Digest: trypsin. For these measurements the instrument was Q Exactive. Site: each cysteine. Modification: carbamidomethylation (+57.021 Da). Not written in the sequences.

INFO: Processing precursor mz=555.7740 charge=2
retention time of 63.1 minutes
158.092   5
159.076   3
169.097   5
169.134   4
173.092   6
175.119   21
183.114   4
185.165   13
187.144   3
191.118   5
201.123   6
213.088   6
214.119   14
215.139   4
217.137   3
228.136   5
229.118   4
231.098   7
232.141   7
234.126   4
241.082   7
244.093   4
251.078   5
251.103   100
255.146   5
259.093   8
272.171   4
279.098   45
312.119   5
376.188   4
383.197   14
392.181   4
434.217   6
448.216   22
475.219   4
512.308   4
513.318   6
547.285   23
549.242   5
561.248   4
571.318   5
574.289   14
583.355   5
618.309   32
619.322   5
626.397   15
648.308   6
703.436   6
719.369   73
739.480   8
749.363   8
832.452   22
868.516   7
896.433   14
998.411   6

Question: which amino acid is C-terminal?
R = arginine.

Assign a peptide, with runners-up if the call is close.
DYLTAVSEGR, probability 0.99

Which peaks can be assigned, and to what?
158.092: y1-NH3
173.092: int TA
175.119: y1
187.144: int LT-CO
215.139: int LT
232.141: y2
251.103: a2
279.098: b2
392.181: b3
448.216: y4
475.219: b4-H2O
547.285: y5
719.369: y7
832.452: y8

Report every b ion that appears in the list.
b2 and b3.

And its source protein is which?
26S proteasome regulatory subunit 8 (RPN8, B8C5E9, Thalassiosira pseudonana), residues 241 to 250.